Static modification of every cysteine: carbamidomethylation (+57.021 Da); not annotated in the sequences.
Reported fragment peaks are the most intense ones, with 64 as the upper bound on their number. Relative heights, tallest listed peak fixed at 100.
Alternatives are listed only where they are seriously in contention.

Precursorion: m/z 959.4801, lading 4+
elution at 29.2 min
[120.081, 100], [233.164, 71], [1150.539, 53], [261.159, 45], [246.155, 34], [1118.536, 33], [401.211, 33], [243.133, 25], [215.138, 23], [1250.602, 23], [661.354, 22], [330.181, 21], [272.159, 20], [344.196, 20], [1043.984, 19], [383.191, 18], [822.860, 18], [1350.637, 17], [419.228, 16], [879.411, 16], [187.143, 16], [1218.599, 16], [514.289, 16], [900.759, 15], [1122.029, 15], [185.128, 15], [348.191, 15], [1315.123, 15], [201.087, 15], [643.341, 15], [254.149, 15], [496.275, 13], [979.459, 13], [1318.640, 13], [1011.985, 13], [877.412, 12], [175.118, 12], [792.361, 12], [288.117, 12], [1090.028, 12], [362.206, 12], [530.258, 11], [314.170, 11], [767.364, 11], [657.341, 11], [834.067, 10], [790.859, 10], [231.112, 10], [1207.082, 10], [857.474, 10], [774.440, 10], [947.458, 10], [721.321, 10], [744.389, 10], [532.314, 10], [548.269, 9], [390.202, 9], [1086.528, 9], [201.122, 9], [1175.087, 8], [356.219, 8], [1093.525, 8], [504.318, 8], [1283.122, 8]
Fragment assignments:
* 120.081 = imm F
* 233.164 = a2
* 1150.539 = y23^2+
* 261.159 = b2
* 246.155 = y2
* 1118.536 = y23-CH4SO^2+
* 401.211 = b4-H2O
* 243.133 = int LE
* 215.138 = int TL
* 1250.602 = y25^2+
* 661.354 = b6
* 330.181 = b3-H2O
* 272.159 = int LSA
* 344.196 = int LFT-H2O
* 1043.984 = y20^2+
* 822.860 = y16^2+
* 1350.637 = y27^2+
* 419.228 = b4
* 879.411 = y17^2+
* 187.143 = int TL-CO
* 1218.599 = y25-CH4SO^2+
* 900.759 = y27^3+
* 1122.029 = y22^2+
* 185.128 = int AL
* 348.191 = b3
* 1315.123 = y26^2+
* 201.087 = int AE
* 643.341 = b6-H2O
* 254.149 = int LSA-H2O
* 979.459 = y19^2+
* 1318.640 = y27-CH4SO^2+
* 1011.985 = y20-CH4SO^2+
* 175.118 = y1
* 792.361 = y8
* 288.117 = int AES
* 1090.028 = y22-CH4SO^2+
* 362.206 = int LFT
* 314.170 = int ALE
* 767.364 = y23^3+
* 834.067 = y25^3+
* 790.859 = y16-CH4SO^2+
* 1207.082 = y24^2+
* 774.440 = b7
* 947.458 = y19-CH4SO^2+
* 721.321 = y7
* 532.314 = b5
* 390.202 = int ELF
* 201.122 = int LS
* 1175.087 = y24-CH4SO^2+
* 356.219 = int LEL
* 1093.525 = y21^2+
* 504.318 = a5
* 1283.122 = y26-CH4SO^2+
Candidate sequences:
1. FLSALELFTLAESLGGVESLISHAATM[Oxidation]THAGM[Oxidation]AAEAR, 99%
Molecular formula: C167H268N44O55S2 | Calculated mass: 3833.8968 Da | Backbone bonds with an ion: 21 of 36 | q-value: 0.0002 | Precursor neutral mass: 3833.891 Da | Order taken from the database: F1-L2, F8-L10, S19-L20, S22-H29, G31-E35

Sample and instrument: Digestion enzyme: trypsin. Note that the data were acquired on Q Exactive HF with HCD fragmentation.